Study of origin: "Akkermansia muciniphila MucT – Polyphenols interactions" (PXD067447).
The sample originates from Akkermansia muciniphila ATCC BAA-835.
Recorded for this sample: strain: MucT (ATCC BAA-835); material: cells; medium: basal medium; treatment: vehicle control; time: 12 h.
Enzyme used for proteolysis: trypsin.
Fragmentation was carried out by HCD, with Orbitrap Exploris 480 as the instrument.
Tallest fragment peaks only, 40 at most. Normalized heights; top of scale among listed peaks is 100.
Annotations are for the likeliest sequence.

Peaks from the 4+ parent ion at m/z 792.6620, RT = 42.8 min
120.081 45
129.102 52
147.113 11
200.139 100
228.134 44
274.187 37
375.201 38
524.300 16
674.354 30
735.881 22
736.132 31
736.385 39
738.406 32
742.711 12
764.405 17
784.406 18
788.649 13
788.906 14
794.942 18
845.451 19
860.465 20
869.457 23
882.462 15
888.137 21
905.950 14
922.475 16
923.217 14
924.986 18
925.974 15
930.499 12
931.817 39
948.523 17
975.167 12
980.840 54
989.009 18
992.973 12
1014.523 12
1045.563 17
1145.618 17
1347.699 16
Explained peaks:
imm. F 120.081
y1-H2O 129.102
y1 147.113
a2 200.139
b2 228.134
b3 375.201
y9++ 524.300
y12++ 674.354
y25++++ 735.881
y25++++ isotope 736.132
y25++++ 2nd isotope 736.385
y13++ 738.406
y14++ 794.942
y15++ 860.465
y23+++ 888.137
y16++ 924.986
y8-H2O 930.499
y24+++ 931.817
y8 948.523
y25+++ 980.840
y17++ 989.009
y18++ 1045.563
y20++ 1145.618
y12 1347.699
Likeliest peptide: NLFMEDKSIIQEMIKGQDVAEVRQFAK
Posterior probability: 99%
Molecular formula: C139H227N37O43S2 | Precursor mass error: +1.1 ppm | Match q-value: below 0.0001 | Protein: GreA/GreB family elongation factor (Amuc_0531, B2UNZ9) | Protein positions: 388-414 | Protein's organism: Akkermansia muciniphila | Order not fixed by the main ion series: N1-L2, E5-K7, S8-I9, G16-D18, A20-A26